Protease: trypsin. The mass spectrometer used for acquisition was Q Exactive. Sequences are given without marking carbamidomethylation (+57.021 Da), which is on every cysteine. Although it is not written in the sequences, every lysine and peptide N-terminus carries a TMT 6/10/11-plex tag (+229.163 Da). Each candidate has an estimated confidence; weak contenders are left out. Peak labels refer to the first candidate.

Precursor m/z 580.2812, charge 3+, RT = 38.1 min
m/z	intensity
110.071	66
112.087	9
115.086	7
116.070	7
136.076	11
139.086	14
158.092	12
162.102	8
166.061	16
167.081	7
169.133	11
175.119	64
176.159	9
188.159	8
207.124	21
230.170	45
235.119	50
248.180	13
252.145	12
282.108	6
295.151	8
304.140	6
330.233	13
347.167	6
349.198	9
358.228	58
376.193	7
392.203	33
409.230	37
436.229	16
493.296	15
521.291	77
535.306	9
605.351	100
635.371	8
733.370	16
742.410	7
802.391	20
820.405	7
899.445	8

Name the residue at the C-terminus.
R, arginine.

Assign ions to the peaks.
110.07 (Imm-H); 112.09 (Imm-R-NH3); 136.08 (Imm-Y); 158.09 (y1-NH3); 175.12 (y1); 207.12 (internal PH-CO); 230.17 (whole tag); 235.12 (internal PH); 295.15 (y2-NH3); 330.23 (a1); 358.23 (b1); 392.20 (y3-NH3); 409.23 (y3); 493.30 (a2); 521.29 (b2); 605.35 (y5); 733.37 (b4); 742.41 (y6); 802.39 (b5-H3PO4); 899.45 (b6-H3PO4)

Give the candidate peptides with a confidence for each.
1. QYPDS[+79.9663]PHPVPHR - secure, 99%

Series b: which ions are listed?
b1, b2 and b4.

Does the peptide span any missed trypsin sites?
The peptide contains none.

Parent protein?
Regulation of nuclear pre-mRNA domain-containing protein 2 (RPRD2, Q5VT52), residues 961 to 972.

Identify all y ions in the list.
y1, y3, y5 and y6.